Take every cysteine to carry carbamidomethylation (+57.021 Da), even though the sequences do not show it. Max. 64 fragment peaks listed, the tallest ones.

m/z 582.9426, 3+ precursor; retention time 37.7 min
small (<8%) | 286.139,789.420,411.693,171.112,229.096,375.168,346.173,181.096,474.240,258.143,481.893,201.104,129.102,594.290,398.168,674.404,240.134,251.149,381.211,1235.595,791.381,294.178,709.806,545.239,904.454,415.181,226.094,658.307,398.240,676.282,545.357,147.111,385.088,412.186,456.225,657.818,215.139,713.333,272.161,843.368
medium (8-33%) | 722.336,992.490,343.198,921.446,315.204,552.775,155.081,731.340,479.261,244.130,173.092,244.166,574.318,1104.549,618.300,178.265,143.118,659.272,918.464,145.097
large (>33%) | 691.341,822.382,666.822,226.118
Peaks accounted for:
258.143 a3
286.139 b3
415.181 b4
545.357 y4
552.775 y8^2+
618.300 y9^2+
657.818 y10-H2O^2+
658.307 y10-NH3^2+
666.822 y10^2+
674.404 y5
722.336 y11-H2O^2+
731.340 y11^2+
789.420 y6
918.464 y7
1104.549 y8
1235.595 y9
Peptide matches: {"DGIEPMWEDEKNKR": "secure, 99%"}
Modified residues: none | Molecular formula: C74H115N21O26S | Calculated mass: 1745.8043 Da | Precursor mass error: +1.0 ppm | Share of listed intensity explained: 26% | Cleavages seen: 8 of 13 | Organism: Mus musculus | Observed mass: 1745.806 Da | Order not fixed by the main ion series: D1-I3, K11-R14
Likely co-fragmented peptide: ATAVMPDGQFK (2+), giving y1 147.111, b2 173.092, b3 244.130, b4 343.198, b5 474.240, y4 479.261, y5 594.290, y6 691.341, y7 822.382, y8 921.446, y9 992.490

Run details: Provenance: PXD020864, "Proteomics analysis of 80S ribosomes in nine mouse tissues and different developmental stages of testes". The sample under study is from Mus musculus. Recorded for this sample: material: testis; time: 4 weeks postnatal; extract: 80S ribosome (monosome) proteins. Peptides were generated by digestion with trypsin. Data were collected with HCD fragmentation on Orbitrap Fusion Lumos.